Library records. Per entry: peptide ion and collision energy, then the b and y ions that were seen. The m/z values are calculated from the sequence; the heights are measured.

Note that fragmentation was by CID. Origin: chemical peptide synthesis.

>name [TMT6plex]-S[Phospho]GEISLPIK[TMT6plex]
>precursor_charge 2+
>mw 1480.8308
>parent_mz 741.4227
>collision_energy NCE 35
376.28/23.0 (y1)
397.17/11.0 (b1)
454.19/1.0 (b2)
489.36/4.0 (y2)
583.23/18.0 (b3)
586.41/100.0 (y3)
696.32/31.0 (b4)
699.50/23.0 (y4)
783.35/2.0 (b5)
786.53/38.0 (y5)
896.43/8.0 (b6)
899.61/28.0 (y6)
1028.66/4.0 (y7)
1085.68/26.0 (y8)
1106.57/12.0 (b8)

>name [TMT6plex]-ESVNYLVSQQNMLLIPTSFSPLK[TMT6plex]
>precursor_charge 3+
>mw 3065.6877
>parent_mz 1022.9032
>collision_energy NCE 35
376.28/5.0 (y1)
489.36/2.0 (y2)
545.31/3.0 (b3)
553.33/10.0 (y8^2)
586.41/13.0 (y3)
609.87/3.0 (y9^2)
659.36/2.0 (b4)
673.44/15.0 (y4)
788.47/1.0 (y12^2)
820.51/9.0 (y5)
822.42/5.0 (b5)
845.49/2.0 (y13^2)
907.55/3.0 (y6)
909.52/1.0 (y14^2)
935.50/6.0 (b6)
973.55/7.0 (y15^2)
1008.59/2.0 (y7)
1034.57/26.0 (b7)
1105.65/100.0 (y8)
1121.60/2.0 (b8)
1218.73/10.0 (y9)
1249.66/3.0 (b9)
1331.81/4.0 (y10)
1377.72/1.0 (b10)
1848.97/2.0 (b14)
1962.06/8.0 (b15)

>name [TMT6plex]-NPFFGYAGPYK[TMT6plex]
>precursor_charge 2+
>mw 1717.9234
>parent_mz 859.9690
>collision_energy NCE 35
344.21/69.0 (b1)
376.28/45.0 (y1)
441.27/8.0 (b2)
464.26/1.0 (y6^2)
539.34/6.0 (y2)
566.31/2.0 (y8^2)
588.33/32.0 (b3)
636.39/47.0 (y3)
639.84/1.0 (y9^2)
693.41/98.0 (y4)
735.40/48.0 (b4)
764.45/66.0 (y5)
792.42/26.0 (b5)
927.51/35.0 (y6)
955.49/44.0 (b6)
984.54/72.0 (y7)
1026.52/46.0 (b7)
1083.55/25.0 (b8)
1131.60/36.0 (y8)
1278.67/7.0 (y9)
1343.66/12.0 (b10)
1375.72/100.0 (y10)

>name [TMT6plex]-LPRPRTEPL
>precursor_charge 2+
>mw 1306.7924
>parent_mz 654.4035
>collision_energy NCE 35
229.15/7.1 (y2)
343.25/45.2 (b1)
356.70/7.1 (y6^2)
425.28/33.3 (b5^2)
434.75/35.7 (y7^2)
440.31/2.4 (b2)
459.24/2.4 (y4)
475.81/19.0 (b6^2)
483.28/21.4 (y8^2)
540.33/100.0 (b7^2)
588.86/14.3 (b8^2)
596.41/16.7 (b3)
615.35/4.8 (y5)
693.46/7.1 (b4)
712.40/23.8 (y6)
950.61/7.1 (b6)
965.55/28.6 (y8)

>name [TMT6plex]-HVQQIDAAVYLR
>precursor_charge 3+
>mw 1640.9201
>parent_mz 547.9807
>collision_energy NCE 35
175.12/2.0 (y1)
275.67/1.0 (y4^2)
288.20/4.0 (y2)
297.68/24.0 (b3^2)
361.71/100.0 (b4^2)
367.23/15.0 (b1)
404.22/21.0 (y7^2)
418.25/32.0 (b5^2)
451.27/30.0 (y3)
460.76/2.0 (y8^2)
466.30/23.0 (b2)
475.77/65.0 (b6^2)
511.29/43.0 (b7^2)
524.79/3.0 (y9^2)
550.33/2.0 (y4)
588.82/2.0 (y10^2)
594.36/33.0 (b3)
596.34/11.0 (b9^2)
621.37/37.0 (y5)
638.36/2.0 (y11^2)
677.87/3.0 (b10^2)
692.41/31.0 (y6)
722.41/16.0 (b4)
734.41/1.0 (b11^2)
807.44/78.0 (y7)
835.50/3.0 (b5)
920.52/18.0 (y8)
1048.58/6.0 (y9)

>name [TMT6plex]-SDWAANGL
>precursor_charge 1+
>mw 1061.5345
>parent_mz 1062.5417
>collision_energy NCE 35
317.20/4.0 (b1)
432.23/86.0 (b2)
618.31/56.0 (b3)
631.32/2.0 (y6)
689.35/92.0 (b4)
760.38/92.0 (b5)
874.43/100.0 (b6)
931.45/52.0 (b7)

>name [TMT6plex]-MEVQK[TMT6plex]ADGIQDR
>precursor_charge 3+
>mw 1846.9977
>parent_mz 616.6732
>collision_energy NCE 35
175.12/2.0 (y1)
361.21/4.0 (b1)
490.25/8.0 (b2)
537.82/11.0 (b5^2)
566.32/3.0 (y8^2)
573.34/7.0 (b6^2)
588.31/57.0 (y5)
589.32/18.0 (b3)
630.85/100.0 (b7^2)
659.37/14.0 (b8^2)
679.88/11.0 (y10^2)
703.34/4.0 (y6)
715.91/13.0 (b9^2)
717.38/4.0 (b4)
744.40/7.0 (y11^2)
774.37/2.0 (y7)
779.94/8.0 (b10^2)
837.45/74.0 (b11^2)

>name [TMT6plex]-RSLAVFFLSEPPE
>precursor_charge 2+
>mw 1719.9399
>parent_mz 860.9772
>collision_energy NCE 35
245.11/8.0 (y2)
342.17/66.0 (y3)
386.27/3.0 (b1)
452.28/4.0 (b6^2)
471.21/1.0 (y4)
473.30/2.0 (b2)
525.82/12.0 (b7^2)
558.24/2.0 (y5)
582.36/19.0 (b8^2)
586.39/3.0 (b3)
625.88/18.0 (b9^2)
657.42/8.0 (b4)
671.32/6.0 (y6)
690.40/76.0 (b10^2)
738.92/60.0 (b11^2)
756.49/20.0 (b5)
787.45/18.0 (b12^2)
818.39/5.0 (y7)
903.56/11.0 (b6)
965.46/1.0 (y8)
1050.63/11.0 (b7)
1135.57/3.0 (y10)
1163.71/16.0 (b8)
1250.75/10.0 (b9)
1379.79/100.0 (b10)

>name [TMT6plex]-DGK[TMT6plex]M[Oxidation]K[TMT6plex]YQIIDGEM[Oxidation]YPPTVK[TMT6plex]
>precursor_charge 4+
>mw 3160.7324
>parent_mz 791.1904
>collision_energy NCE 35
337.23/4.0 (y4^2)
345.20/8.0 (b1)
376.28/22.0 (y1)
385.75/50.0 (y5^2)
467.28/5.0 (y6^2)
475.34/10.0 (y2)
476.28/2.0 (b6^3)
518.97/2.0 (b7^3)
556.66/3.0 (b8^3)
576.39/10.0 (y3)
594.36/4.0 (b9^3)
605.32/2.0 (y8^2)
632.70/45.0 (b10^3)
633.83/4.0 (y9^2)
651.71/2.0 (b11^3)
673.44/50.0 (y4)
691.35/3.0 (y10^2)
694.72/23.0 (b12^3)
713.92/3.0 (b6^2)
743.73/58.0 (b13^3)
747.89/5.0 (y11^2)
752.75/5.0 (y15^3)
759.48/25.0 (b3)
770.50/100.0 (y5)
777.95/8.0 (b7^2)
798.09/11.0 (b14^3)
804.43/3.0 (y12^2)
830.44/33.0 (b15^3)
834.49/5.0 (b8^2)
862.79/2.0 (b16^3)
868.46/1.0 (y13^2)
891.03/8.0 (b9^2)
896.47/7.0 (b17^3)
906.51/1.0 (b4)
929.50/6.0 (b18^3)
933.56/6.0 (y6)
939.85/7.0 (y18^3)
948.55/18.0 (b10^2)
949.99/7.0 (y14^2)
977.06/2.0 (b11^2)
1041.58/13.0 (b12^2)
1080.60/1.0 (y7)
1115.10/28.0 (b13^2)
1196.63/94.0 (b14^2)
1266.66/3.0 (y9)
1293.68/1.0 (b16^2)
1426.83/2.0 (b6)

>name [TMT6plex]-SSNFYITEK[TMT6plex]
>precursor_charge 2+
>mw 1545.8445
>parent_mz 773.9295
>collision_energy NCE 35
317.20/13.0 (b1)
376.28/66.0 (y1)
404.23/9.0 (b2)
505.32/31.0 (y2)
518.28/33.0 (b3)
606.37/100.0 (y3)
665.35/59.0 (b4)
719.45/59.0 (y4)
828.41/81.0 (b5)
882.51/65.0 (y5)
941.49/71.0 (b6)
1029.58/32.0 (y6)
1042.54/25.0 (b7)
1143.62/25.0 (y7)
1171.58/46.0 (b8)
1230.66/30.0 (y8)

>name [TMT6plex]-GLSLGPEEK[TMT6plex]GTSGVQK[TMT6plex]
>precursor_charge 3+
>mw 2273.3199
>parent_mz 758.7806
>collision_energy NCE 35
287.19/10.0 (b1)
330.72/2.0 (y4^2)
374.23/1.0 (y5^2)
376.28/41.0 (y1)
400.28/21.0 (b2)
453.27/2.0 (y7^2)
487.31/36.0 (b3)
504.33/3.0 (y2)
600.39/36.0 (b4)
603.40/18.0 (y3)
631.90/68.0 (y8^2)
657.41/51.0 (b5)
660.42/4.0 (y4)
685.41/10.0 (b9^2)
696.42/52.0 (y9^2)
713.92/8.0 (b10^2)
747.46/30.0 (y5)
754.47/2.0 (b6)
760.94/1.0 (y10^2)
807.96/3.0 (b12^2)
809.46/59.0 (y11^2)
836.47/4.0 (b13^2)
837.97/100.0 (y12^2)
848.50/3.0 (y6)
883.51/30.0 (b7)
886.00/12.0 (b14^2)
894.52/35.0 (y13^2)
905.53/3.0 (y7)
938.03/48.0 (y14^2)
950.03/28.0 (b15^2)
994.58/17.0 (y15^2)
1012.55/31.0 (b8)
1262.78/6.0 (y8)
1391.83/1.0 (y9)
1520.87/2.0 (y10)
1617.92/2.0 (y11)
1674.94/2.0 (y12)